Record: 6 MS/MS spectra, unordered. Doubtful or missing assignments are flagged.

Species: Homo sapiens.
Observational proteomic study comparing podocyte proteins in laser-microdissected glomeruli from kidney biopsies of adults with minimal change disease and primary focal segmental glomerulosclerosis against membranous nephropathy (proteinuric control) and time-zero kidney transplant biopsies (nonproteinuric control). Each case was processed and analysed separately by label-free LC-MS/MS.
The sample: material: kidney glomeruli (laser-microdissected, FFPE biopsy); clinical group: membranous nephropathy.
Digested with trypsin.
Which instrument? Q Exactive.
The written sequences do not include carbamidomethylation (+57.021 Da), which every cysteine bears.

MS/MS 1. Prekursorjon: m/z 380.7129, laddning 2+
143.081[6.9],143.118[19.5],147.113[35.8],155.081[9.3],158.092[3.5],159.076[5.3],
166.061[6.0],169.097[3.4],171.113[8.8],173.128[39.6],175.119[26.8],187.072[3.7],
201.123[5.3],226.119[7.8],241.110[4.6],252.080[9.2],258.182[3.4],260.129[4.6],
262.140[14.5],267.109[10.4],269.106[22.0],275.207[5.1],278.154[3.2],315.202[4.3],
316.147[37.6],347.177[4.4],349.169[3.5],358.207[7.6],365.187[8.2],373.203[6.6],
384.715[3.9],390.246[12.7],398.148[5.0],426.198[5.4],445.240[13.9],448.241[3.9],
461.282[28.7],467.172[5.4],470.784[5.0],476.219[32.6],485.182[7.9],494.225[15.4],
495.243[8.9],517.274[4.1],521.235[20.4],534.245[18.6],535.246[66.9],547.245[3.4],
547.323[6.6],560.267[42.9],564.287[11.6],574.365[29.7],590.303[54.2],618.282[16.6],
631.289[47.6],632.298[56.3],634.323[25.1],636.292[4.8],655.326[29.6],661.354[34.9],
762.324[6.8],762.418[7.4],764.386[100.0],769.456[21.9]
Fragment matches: 143.118 -> a2; 147.113 -> y1; 171.113 -> b2; 201.123 -> y2-NH3; 448.241 -> y4; 661.354 -> y7
Best match: VAAAETAK 35%
Measured neutral mass: 759.411 Da

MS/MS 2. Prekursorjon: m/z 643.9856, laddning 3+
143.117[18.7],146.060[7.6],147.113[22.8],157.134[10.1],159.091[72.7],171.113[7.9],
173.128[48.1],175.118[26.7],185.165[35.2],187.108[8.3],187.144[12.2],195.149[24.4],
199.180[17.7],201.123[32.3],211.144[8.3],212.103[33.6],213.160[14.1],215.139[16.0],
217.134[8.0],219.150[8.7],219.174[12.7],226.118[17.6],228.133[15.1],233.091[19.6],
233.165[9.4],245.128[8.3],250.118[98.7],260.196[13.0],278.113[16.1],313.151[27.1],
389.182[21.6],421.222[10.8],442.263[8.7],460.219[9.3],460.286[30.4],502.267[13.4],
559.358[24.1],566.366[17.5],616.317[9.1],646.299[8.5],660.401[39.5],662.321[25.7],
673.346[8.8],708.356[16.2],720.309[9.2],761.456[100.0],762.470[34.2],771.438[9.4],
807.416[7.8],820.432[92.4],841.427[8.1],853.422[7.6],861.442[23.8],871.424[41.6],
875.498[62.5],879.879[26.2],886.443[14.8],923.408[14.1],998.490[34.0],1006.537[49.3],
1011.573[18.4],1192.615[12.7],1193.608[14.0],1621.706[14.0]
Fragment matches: no ion series assigned
Best match: unidentified
Measured neutral mass: 1928.935 Da

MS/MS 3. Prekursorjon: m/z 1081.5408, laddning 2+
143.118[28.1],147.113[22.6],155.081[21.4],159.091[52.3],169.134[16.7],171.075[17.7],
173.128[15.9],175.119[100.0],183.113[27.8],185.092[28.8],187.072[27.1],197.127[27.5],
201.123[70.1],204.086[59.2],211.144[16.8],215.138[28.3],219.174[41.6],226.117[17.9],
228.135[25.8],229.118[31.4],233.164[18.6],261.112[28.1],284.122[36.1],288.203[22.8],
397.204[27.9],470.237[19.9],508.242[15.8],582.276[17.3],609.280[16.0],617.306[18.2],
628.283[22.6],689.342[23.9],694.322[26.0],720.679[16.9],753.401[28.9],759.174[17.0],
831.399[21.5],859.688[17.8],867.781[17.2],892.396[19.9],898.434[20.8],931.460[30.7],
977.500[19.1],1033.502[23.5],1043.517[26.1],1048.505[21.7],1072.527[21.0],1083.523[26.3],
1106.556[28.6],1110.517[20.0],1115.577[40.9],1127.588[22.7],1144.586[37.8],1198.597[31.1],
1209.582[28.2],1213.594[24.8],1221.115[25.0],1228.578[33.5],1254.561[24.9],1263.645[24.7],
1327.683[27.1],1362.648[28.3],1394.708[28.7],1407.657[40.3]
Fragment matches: no ion series assigned
Best match: unknown
Measured neutral mass: 2161.067 Da

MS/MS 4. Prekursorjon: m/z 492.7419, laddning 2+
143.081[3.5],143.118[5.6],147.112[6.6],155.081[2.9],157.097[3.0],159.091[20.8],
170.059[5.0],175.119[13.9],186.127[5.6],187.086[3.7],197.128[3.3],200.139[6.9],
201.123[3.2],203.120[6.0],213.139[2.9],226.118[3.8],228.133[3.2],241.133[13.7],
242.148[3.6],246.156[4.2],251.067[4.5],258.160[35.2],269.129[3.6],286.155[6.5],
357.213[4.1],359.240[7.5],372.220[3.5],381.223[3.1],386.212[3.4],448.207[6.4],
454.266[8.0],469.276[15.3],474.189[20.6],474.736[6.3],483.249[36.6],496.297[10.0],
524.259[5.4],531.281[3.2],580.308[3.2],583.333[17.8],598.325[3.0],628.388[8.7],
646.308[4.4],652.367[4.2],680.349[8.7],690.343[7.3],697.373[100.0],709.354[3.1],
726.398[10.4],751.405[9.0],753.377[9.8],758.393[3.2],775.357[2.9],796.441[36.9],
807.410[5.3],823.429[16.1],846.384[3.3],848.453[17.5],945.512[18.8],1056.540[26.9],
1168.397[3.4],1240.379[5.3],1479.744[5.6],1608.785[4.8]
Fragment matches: no ion series assigned
Best match: no peptide assigned
Measured neutral mass: 983.469 Da

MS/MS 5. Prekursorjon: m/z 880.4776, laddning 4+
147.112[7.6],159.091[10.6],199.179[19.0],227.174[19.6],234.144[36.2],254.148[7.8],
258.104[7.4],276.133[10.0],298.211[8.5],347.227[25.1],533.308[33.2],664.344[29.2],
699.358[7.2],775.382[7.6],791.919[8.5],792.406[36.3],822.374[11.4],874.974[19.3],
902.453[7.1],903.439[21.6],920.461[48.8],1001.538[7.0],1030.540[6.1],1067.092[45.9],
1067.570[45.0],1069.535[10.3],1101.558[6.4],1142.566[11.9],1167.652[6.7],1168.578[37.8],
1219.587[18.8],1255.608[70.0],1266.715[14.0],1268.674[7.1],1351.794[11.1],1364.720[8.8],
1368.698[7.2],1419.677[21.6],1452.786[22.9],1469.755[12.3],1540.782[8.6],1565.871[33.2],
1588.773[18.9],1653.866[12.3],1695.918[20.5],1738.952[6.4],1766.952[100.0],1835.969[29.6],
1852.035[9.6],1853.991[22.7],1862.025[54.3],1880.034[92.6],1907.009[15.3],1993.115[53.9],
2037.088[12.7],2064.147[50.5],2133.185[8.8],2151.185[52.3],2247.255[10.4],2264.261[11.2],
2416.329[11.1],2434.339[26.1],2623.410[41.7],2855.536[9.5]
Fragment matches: no ion series assigned
Best match: unassigned
Measured neutral mass: 3517.881 Da

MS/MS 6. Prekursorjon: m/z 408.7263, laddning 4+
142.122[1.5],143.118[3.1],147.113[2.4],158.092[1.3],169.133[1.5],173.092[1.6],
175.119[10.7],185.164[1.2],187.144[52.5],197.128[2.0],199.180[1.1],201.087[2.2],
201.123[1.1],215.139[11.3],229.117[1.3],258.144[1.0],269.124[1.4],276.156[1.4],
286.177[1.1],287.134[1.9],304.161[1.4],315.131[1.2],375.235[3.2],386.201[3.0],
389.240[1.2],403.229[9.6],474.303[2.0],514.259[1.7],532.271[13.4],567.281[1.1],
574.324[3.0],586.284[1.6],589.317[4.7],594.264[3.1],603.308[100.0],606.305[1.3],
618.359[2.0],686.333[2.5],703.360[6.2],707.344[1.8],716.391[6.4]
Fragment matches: no ion series assigned
Best match: no reliable match
Measured neutral mass: 1630.876 Da